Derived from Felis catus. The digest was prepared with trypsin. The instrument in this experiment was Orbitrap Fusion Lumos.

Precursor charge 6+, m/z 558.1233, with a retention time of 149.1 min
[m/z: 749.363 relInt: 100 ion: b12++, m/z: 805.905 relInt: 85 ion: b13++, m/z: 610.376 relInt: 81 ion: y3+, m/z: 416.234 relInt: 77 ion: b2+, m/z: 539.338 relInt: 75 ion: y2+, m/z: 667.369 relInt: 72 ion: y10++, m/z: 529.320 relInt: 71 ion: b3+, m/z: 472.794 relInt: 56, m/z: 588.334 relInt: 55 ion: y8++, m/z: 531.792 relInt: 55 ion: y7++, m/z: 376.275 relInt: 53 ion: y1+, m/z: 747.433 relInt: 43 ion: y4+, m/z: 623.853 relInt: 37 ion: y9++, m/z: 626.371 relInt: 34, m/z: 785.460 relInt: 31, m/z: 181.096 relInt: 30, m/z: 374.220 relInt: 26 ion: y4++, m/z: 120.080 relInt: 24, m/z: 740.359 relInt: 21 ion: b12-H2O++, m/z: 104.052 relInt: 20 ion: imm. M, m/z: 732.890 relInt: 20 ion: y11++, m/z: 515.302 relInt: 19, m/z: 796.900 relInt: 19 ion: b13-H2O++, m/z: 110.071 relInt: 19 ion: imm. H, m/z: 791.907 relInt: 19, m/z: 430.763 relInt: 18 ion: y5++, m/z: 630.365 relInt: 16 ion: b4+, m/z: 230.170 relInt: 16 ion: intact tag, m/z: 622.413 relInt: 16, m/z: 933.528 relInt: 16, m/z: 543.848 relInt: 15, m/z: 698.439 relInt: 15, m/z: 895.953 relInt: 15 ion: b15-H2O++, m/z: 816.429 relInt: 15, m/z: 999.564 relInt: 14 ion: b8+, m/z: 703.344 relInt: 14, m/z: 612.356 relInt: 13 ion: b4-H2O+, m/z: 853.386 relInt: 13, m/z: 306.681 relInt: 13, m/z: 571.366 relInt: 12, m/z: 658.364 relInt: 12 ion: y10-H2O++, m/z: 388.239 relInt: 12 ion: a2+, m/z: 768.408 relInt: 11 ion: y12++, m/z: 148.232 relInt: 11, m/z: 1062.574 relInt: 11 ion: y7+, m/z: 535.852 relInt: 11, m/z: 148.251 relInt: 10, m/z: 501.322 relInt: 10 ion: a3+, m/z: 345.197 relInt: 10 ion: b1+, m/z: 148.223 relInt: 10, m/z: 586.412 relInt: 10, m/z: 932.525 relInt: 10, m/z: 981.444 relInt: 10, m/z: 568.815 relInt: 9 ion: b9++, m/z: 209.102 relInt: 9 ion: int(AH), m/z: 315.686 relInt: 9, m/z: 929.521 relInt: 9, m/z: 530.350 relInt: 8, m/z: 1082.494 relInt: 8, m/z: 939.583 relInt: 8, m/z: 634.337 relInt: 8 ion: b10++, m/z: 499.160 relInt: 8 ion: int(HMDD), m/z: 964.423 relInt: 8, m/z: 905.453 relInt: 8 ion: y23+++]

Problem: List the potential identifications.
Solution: [TMT6plex]-DALTQAVAHMDDLPTAMSALSDLHAYK[TMT6plex]
Match probability: 0.99

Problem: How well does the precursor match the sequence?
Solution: The error is -1.0 ppm relative to the theoretical m/z of 558.1238.